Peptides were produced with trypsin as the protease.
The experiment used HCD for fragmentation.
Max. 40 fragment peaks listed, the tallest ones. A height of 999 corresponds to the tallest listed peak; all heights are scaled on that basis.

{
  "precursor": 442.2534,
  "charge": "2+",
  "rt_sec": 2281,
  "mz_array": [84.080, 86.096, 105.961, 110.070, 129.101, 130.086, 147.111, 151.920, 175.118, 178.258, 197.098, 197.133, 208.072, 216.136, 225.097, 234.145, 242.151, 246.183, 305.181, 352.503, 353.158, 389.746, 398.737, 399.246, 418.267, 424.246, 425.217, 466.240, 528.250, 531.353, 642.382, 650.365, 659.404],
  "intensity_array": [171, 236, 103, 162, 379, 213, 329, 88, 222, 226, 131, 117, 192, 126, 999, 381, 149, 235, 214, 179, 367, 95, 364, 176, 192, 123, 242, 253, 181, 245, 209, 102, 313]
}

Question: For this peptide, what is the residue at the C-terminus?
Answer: It is lysine (K).

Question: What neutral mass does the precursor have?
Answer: The calculation (m/z − 1.00728) × 2 returns 882.492 Da.

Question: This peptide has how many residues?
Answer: The peptide is 8 residues long.

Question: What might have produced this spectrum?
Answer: SHQIIASK
How sure: 0.99

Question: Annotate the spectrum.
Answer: 84.080 (immonium K-NH3), 86.096 (immonium L/I), 110.070 (immonium H), 129.101 (y1-H2O), 130.086 (y1-NH3), 147.111 (y1), 216.136 (y2-H2O), 225.097 (b2), 234.145 (y2), 242.151 (internal QI), 305.181 (y3), 353.158 (b3), 398.737 (y7^2+), 418.267 (y4), 466.240 (b4), 531.353 (y5), 642.382 (y6-NH3), 650.365 (b6), 659.404 (y6)

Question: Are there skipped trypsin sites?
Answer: No missed sites.